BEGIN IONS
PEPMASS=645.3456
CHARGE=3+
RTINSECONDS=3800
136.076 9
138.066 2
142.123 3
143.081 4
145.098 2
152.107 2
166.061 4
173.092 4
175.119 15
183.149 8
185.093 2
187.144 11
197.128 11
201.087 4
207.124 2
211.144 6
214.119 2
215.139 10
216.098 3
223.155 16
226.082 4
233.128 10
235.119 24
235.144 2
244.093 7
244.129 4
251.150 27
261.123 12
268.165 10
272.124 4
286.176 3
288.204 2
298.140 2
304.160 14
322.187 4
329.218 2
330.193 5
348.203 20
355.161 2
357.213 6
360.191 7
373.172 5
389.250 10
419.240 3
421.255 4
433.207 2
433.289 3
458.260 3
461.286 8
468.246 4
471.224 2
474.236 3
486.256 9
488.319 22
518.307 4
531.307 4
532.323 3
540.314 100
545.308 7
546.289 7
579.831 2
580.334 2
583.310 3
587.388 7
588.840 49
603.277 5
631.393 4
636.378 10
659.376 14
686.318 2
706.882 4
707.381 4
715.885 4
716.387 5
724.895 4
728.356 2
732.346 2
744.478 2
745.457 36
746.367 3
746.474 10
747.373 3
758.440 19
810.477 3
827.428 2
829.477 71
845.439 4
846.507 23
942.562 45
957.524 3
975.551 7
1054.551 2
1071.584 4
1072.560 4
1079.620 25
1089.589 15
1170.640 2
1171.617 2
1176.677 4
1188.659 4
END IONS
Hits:
#1 LTAAEPYVNETTGVVTLR (99%)
Modified residues: none
Formula: C85H140N22O29
Mass error: -0.4 ppm
Share of listed intensity explained: 39%
Bond coverage: 15 of 17
Species: Paracoccus denitrificans
Assigned peaks: 136.08 Imm-Y; 175.12 y1; 187.14 a2; 197.13 b2-H2O; 215.14 b2; 244.13 int TAA; 268.17 b3-H2O; 272.12 int AAE; 286.18 b3; 288.20 y2; 298.14 int AEP; 329.22 a4; 357.21 b4; 360.19 int PYV; 373.17 int TAAE; 389.25 y3; 458.26 a5; 468.25 b5-H2O; 474.24 int PYVN; 486.26 b5; 488.32 y4; 583.31 b6; 587.39 y5; 603.28 int PYVNE; 715.89 y13-H2O++; 716.39 y13-H2O++ isotope; 724.90 y13++; 728.36 b7-H2O; 745.46 y7; 746.37 b7; 827.43 b8-H2O; 829.48 y8-NH3; 845.44 b8; 846.51 y8; 975.55 y9; 1071.58 y10-H2O; 1072.56 y10-NH3; 1089.59 y10; 1170.64 y11-H2O; 1188.66 y11
Probable second peptide in the scan: IPHLAVIIEER [z=2] - 211.14 b2; 304.16 y2; 348.20 b3; 433.21 y3; 461.29 b4; 532.32 b5; 546.29 y4; 631.39 b6; 659.38 y5; 744.48 b7; 758.44 y6; 942.56 y8; 1079.62 y9; 1176.68 y10

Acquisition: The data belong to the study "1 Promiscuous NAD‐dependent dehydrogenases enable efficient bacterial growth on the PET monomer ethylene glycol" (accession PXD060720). Material from Paracoccus denitrificans SD1 was analysed. Recorded for this sample: material: cells. The protease used was trypsin. Instrument and fragmentation method: Orbitrap Exploris 480, HCD.